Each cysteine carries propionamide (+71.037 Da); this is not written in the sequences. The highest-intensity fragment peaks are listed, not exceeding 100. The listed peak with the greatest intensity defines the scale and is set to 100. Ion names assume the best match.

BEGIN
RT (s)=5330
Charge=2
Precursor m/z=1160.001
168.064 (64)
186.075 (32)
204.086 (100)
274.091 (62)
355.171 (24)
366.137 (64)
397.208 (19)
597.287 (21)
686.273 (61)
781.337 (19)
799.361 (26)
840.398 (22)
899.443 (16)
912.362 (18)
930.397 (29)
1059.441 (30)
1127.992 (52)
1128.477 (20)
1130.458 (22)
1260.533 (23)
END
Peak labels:
397.208 → y3+ +SYK
597.287 → y5+ +EA
686.273 → b7+
799.361 → b8+ +L
930.397 → b9+ +M
1059.441 → b10+ +E
What it could be:
1. ASSHSTDLMEAM[Oxidation]AMGSVEASYK (45%)
2. ASSHSTDLMEAMAM[Oxidation]GSVEASYK (40%)
The doubt is over which residue is modified.
Protein match: Isoform M1 of Pyruvate kinase PKM (PKM, P14618-2)
Protein positions: 401-422
Neutral mass: 2317.987 Da

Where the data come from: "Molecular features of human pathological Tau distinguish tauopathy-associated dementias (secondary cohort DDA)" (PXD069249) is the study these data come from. Organism of origin: Homo sapiens. Brain homogenised, sarkosyl-insoluble fraction isolated, FASP digestion with trypsin, C18 desalting; nanoLC (120 min gradient, C18) on Q Exactive, label-free DDA with HCD. Sample details: material: brain tissue, Brodmann area 39; extract: sarkosyl-insoluble fraction; clinical group: progressive supranuclear palsy. Cleaved with trypsin. The fragmentation method was HCD, and the measurements were made on Q Exactive HF.